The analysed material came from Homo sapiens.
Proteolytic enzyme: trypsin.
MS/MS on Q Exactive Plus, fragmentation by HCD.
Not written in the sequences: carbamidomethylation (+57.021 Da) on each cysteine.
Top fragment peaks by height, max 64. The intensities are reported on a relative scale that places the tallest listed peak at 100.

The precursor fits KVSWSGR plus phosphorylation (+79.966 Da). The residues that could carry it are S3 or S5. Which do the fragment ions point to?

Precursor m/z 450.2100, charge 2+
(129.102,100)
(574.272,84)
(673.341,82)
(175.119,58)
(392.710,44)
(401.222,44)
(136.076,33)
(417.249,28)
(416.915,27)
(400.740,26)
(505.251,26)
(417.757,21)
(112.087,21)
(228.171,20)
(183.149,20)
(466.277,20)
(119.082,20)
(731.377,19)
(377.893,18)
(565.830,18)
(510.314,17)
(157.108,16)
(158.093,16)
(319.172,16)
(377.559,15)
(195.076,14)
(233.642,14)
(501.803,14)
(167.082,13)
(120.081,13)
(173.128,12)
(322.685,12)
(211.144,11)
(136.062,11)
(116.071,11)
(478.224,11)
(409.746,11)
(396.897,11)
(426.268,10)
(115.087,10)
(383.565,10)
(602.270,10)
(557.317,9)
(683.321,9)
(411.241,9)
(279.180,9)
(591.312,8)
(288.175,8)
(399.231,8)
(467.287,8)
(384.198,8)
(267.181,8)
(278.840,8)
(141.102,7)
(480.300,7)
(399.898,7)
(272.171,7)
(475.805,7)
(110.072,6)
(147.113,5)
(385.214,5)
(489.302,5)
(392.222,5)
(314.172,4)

The signal assigned to y(3) at 319.172 and y(4) at 505.251 is compatible with S3 and not with S5. The modification lies on S3, hence KVS(ph)WSGR.

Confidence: near certain
Peak annotations: 175.12 -> y(1); 319.17 -> y(3); 505.25 -> y(4); 228.17 -> b(2); 157.11 -> y(1)-18; 158.09 -> y(1)-17; 574.27 -> y(5)-98; 673.34 -> y(6)-98; 211.14 -> b(2)-17; 314.17 -> b(6)-98^2; 401.22 -> precursor-98^2; 112.09 -> immonium R-17